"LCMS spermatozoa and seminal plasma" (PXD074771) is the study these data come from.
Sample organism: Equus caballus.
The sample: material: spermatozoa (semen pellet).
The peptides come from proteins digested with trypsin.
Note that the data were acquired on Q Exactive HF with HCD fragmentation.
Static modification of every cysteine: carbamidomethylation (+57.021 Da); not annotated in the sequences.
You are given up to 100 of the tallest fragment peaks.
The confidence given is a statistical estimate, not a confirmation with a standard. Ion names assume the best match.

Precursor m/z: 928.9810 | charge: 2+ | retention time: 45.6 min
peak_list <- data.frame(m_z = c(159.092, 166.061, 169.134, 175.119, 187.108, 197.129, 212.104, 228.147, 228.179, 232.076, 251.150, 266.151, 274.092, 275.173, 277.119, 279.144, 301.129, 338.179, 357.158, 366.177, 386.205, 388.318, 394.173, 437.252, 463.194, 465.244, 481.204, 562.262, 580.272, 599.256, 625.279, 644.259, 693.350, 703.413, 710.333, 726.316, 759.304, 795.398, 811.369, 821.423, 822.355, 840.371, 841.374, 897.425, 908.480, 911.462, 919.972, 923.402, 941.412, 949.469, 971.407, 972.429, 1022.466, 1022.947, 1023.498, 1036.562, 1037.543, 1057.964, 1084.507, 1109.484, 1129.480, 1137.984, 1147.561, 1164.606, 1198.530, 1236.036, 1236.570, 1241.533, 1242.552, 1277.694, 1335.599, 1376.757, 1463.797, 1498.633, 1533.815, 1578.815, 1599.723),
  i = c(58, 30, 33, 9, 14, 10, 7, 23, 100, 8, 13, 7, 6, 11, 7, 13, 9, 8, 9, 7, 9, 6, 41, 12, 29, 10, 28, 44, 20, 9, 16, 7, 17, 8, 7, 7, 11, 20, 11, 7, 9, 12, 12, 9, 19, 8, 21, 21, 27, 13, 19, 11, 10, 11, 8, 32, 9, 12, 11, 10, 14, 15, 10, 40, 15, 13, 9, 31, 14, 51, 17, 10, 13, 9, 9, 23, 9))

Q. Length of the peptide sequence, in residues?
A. The peptide is 15 residues long.

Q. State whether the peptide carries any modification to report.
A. Yes. To be listed: formylation on the N-terminus.

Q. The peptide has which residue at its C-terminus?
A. Residue: arginine (R).

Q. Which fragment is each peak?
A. 1277.694 -> y10, 562.262 -> b5-H2O, 394.173 -> b3, 1164.606 -> y9, 1036.562 -> y8, 166.061 -> b1, 463.194 -> b4-H2O, 481.204 -> b4, 1578.815 -> y13, 919.972 -> prec-H2O 2+, 580.272 -> b5, 795.398 -> y6, 908.480 -> y7, 693.350 -> b6, 187.108 -> int. SV, 251.150 -> a2, 1463.797 -> y12, 279.144 -> b2, 949.469 -> b8, 437.252 -> y3, 1147.561 -> y9-NH3, 1376.757 -> y11, 175.119 -> y1, 338.179 -> y2, 821.423 -> b7, 366.177 -> a3

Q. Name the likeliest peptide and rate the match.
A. (+27.99)-HLDSVLQQLQTEVYR, probability 90%

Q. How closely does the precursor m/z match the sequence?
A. A theoretical m/z of 928.9787 puts the error at +2.5 ppm.